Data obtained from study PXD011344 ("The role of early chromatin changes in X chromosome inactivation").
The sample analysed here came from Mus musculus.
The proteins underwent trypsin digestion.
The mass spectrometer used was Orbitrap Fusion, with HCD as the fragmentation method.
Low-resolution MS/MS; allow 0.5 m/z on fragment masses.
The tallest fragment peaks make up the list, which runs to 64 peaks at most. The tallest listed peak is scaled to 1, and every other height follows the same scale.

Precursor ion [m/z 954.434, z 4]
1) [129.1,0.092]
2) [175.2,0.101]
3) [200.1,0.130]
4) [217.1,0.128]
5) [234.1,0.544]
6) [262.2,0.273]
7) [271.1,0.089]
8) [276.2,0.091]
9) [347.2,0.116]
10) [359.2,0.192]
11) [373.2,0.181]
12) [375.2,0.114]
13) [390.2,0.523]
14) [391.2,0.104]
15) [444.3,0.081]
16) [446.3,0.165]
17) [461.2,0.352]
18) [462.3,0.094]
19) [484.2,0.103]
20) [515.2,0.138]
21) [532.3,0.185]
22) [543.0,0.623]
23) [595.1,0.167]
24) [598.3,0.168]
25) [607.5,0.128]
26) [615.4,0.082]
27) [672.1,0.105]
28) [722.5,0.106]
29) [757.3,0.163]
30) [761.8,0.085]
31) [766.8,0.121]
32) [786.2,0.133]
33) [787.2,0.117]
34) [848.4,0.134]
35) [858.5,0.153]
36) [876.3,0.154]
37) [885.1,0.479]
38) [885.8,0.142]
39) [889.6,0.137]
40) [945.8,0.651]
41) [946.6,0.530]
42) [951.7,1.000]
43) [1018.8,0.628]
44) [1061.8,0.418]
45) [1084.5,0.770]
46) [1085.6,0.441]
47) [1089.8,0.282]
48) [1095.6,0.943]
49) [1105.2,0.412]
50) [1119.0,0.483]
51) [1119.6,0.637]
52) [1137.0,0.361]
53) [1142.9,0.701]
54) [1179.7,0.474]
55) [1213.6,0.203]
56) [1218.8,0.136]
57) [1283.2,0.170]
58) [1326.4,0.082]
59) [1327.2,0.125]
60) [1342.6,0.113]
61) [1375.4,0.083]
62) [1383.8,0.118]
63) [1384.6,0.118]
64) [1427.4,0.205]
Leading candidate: NFQAATESISNSENIHNGSLEQTEEPETSSHSPSR (confidence 99%)
PTMs: none
Protein: Protein FAM193A (Fam193a, Q8CGI1)
Position in protein: 960-994
Precursor neutral mass: 3813.707 Da
Order taken from the database: N1-Q3, S8-I9, N14-I15, H16-Q22, P26-E27, S29-H31, P33-S34
Fragment assignments:
  175.2 y1
  359.2 y3
  446.3 y4
  757.3 y7
  858.5 y8
  1084.5 y10
  543.0 y10 2+
  1213.6 y11
  607.5 y11 2+
  1342.6 y12
  672.1 y12 2+
  722.5 y13 2+
  1105.2 y20 2+
  1218.8 y22 2+
  1283.2 y23 2+
  1326.4 y24 2+
  885.1 y24 3+
  1383.8 y25 2+
  1427.4 y26 2+
  951.7 y26 3+
  1018.8 y28 3+
  1061.8 y29 3+
  1095.6 y30 3+
  1119.0 y31 3+
  1142.9 y32 3+
  390.2 b3
  461.2 b4
  532.3 b5
  373.2 b3-NH3
  444.3 b4-NH3
  515.2 b5-NH3
  615.4 b6-H2O
  234.1 a2
  262.2 y2 or b2
  391.2 b3 M+1
  462.3 b4 M+1
  1085.6 y10 M+1